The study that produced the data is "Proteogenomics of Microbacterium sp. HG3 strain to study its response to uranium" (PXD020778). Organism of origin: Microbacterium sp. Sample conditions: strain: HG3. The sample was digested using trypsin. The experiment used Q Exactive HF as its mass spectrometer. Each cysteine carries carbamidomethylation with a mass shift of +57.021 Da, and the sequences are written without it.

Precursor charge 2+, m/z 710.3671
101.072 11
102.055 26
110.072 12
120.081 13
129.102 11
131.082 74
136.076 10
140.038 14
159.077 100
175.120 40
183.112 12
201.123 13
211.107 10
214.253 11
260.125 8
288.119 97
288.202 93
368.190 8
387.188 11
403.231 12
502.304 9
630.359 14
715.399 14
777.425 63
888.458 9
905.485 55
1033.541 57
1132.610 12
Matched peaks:
ion	m/z
imm(Q)	101.07
imm(E)	102.06
imm(F)	120.08
a2	131.08
b2	159.08
y1	175.12
a3	260.13
b3	288.12
y2	288.20
b4	387.19
y3	403.23
y4	502.30
y5	630.36
y6	777.43
y7-17	888.46
y7	905.49
y8	1033.54
y9	1132.61
Candidate: SAEVQQFQVDLR
Estimated confidence: 99%
Not ruled out: none
Modifications: none
Elemental formula: C61H98N18O21
Error: +3.0 ppm
Intensity explained: 86%
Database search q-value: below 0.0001
Order not fixed by the main ion series: S1-A2